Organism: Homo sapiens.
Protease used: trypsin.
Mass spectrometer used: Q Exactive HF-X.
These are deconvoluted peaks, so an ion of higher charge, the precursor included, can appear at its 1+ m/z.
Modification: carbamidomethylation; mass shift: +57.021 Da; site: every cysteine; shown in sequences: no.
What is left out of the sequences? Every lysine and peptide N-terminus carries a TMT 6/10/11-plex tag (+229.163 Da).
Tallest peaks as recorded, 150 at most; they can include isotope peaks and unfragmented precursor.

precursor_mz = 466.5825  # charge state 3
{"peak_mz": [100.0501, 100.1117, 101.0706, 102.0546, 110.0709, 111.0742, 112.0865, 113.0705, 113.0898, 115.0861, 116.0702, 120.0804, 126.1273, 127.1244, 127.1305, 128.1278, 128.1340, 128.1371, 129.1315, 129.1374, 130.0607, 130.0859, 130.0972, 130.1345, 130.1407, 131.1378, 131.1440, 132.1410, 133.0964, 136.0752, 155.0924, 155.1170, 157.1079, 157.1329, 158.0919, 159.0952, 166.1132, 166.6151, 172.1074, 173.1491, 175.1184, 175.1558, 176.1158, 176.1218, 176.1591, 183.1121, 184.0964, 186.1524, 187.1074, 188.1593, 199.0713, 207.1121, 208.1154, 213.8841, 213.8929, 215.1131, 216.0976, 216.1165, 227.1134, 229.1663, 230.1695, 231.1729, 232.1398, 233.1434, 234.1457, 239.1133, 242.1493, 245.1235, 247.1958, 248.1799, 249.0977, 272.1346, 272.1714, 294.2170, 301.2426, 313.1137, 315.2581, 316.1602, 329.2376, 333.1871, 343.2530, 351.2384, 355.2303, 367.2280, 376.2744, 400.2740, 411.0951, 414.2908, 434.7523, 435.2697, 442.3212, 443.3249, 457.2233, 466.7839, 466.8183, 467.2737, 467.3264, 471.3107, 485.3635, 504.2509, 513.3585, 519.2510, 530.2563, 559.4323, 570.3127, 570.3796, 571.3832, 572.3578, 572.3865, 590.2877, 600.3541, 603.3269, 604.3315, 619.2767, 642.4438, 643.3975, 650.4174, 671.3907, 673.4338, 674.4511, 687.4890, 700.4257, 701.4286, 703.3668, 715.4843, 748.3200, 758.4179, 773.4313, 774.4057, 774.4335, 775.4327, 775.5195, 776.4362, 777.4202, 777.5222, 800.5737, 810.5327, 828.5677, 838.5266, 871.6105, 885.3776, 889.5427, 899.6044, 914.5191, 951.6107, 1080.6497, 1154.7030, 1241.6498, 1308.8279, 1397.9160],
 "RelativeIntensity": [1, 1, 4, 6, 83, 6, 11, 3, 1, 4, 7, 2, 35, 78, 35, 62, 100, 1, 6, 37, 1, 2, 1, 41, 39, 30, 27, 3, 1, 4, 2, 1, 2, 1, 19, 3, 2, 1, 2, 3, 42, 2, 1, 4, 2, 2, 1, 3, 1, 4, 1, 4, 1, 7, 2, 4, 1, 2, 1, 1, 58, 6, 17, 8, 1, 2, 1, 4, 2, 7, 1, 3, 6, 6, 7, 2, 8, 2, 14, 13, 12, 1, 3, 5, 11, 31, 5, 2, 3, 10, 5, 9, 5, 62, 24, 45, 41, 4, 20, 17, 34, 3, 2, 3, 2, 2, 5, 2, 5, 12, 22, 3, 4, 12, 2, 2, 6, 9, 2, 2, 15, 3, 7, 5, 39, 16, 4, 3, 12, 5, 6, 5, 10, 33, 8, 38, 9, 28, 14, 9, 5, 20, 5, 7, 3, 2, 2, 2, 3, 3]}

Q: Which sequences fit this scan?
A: LGIHEDSQNR
Probability: 99%

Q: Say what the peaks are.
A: 128.1340: tag reporter, 110.0709: H immonium, 127.1244: tag reporter, 128.1278: tag reporter, 230.1695: intact tag, 175.1184: y1, 130.1345: tag reporter, 130.1407: tag reporter, 129.1374: tag reporter, 127.1305: tag reporter, 126.1273: tag reporter, 513.3585: b3, 400.2740: b2, 131.1378: tag reporter, 131.1440: tag reporter, 485.3635: a3, 158.0919: y1-NH3, 504.2509: y4, 748.3200: y6, 619.2767: y5, 343.2530: b1, 112.0865: R-NH3 immonium, 315.2581: a1, 650.4174: b4, 102.0546: E immonium, 129.1315: tag reporter, 231.1729: intact tag iso1, 111.0742: H immonium iso1, 885.3776: y7, 176.1218: y1 iso1, 101.0706: Q immonium, 272.1346: y2-NH3, 159.0952: y1-NH3 iso1, 132.1410: tag reporter iso1, 157.1079: y1-H2O, 113.0898: R-NH3 immonium iso1, 128.1371: tag reporter

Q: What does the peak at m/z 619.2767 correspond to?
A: The signal at m/z 619.2767 is annotated y5: the last 5 residues (DSQNR), charge 1+.

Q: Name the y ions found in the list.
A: y1, y4, y5, y6 and y7.

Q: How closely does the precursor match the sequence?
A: The expected m/z is 466.5827, making the error -0.4 ppm.